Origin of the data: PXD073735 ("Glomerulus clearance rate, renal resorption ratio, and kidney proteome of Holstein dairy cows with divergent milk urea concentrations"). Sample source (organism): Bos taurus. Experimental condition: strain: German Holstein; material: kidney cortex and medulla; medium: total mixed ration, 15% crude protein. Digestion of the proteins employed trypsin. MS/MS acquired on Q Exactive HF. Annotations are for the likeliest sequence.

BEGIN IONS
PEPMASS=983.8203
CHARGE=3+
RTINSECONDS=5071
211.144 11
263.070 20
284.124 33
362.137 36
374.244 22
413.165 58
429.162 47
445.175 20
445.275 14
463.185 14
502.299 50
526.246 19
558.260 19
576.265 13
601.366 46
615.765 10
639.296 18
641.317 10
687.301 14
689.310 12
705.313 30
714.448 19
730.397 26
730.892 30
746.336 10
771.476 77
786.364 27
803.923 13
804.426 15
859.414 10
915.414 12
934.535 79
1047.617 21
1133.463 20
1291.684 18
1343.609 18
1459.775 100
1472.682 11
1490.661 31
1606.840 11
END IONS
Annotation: y3 (374.24); y4 (445.28); y5 (502.30); y6 (601.37); y7 (714.45); y8 (771.48); y9 (934.54); y10 (1047.62); y12 (1291.68); y14 (1459.78); y14²⁺ (730.40); y15 (1606.84); y15²⁺ (803.92); b2 (263.07); b3 (362.14); b4 (463.19); b5 (576.27); b6 (705.31); b10 (1133.46); b12 (1343.61); b13 (1490.66); b4-H2O (445.18); b5-H2O (558.26); b6-CH4SO (641.32); b6-H2O (687.30); b13-H2O (1472.68); internal PL (211.14); internal PAD (284.12); internal PADE (413.17); internal PSED (429.16); internal PADEL (526.25); internal PSEDPL (639.30); internal PADELY (689.31); y14²⁺ M+1 (730.89); y15²⁺ M+1 (804.43)
Plausible peptides:
* M[+15.9949]DVTIEPSEDPLFPADELYGIVGANLK (confidence 99%)
PTMs: oxidation on M1; Elemental formula: C132H205N29O45S; Theoretical neutral mass: 2948.4365 Da; Error: +0.9 ppm; Bond coverage: 17 of 26; Observed mass: 2948.439 Da; Order taken from the database: M1-D2, P7-D10, P11-L12, P14-A15, D16-E17, N25-K27